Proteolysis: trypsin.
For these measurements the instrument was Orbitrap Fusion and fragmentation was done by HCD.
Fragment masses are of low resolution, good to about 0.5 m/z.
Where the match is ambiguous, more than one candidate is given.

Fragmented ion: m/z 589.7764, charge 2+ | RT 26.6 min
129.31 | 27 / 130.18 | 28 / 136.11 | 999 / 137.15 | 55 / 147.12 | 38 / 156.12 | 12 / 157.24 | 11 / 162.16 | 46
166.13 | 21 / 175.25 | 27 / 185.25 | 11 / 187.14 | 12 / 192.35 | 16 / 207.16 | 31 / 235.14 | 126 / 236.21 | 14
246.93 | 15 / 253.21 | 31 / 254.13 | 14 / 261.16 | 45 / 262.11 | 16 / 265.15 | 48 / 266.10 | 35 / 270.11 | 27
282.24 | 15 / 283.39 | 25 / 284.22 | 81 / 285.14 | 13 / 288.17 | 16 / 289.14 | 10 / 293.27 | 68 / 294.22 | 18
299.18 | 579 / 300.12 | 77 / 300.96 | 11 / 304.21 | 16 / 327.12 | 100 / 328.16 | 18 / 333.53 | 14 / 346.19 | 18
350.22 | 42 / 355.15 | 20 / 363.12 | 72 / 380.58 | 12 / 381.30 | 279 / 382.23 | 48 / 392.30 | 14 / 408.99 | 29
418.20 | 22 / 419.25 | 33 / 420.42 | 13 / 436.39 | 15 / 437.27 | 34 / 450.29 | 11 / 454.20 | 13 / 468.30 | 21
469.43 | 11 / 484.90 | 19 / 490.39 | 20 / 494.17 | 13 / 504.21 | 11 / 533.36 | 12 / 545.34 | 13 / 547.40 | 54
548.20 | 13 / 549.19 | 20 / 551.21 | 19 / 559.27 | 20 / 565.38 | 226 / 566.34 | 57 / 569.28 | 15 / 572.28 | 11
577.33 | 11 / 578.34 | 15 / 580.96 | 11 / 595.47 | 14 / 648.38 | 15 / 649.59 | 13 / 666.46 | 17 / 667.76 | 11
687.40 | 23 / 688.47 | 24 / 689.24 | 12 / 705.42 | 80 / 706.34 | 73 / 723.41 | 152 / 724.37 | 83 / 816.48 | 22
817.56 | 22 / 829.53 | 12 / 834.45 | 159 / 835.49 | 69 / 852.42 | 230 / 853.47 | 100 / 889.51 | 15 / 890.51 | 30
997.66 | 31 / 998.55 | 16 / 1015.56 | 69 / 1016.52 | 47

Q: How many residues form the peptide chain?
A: Number of residues: 10.

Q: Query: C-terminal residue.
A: Lysine (K).

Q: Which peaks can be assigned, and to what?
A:
y1-NH3+	130.18
y1+	147.12
y5++	283.39
y2+	284.22
a2+	299.18
b2+	327.12
y3+	381.30
y3+ M+1	382.23
y4+	468.30
y5-H2O+	547.40
y5+	565.38
y5+ M+1	566.34
y7-H2O+	705.42
y7+	723.41
y7+ M+1	724.37
y8-H2O+	834.45
y8+	852.42
y8+ M+1	853.47
y9+	1015.56
y9+ M+1	1016.52

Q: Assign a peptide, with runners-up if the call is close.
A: {"YYEGTPSPHK": "almost certain"}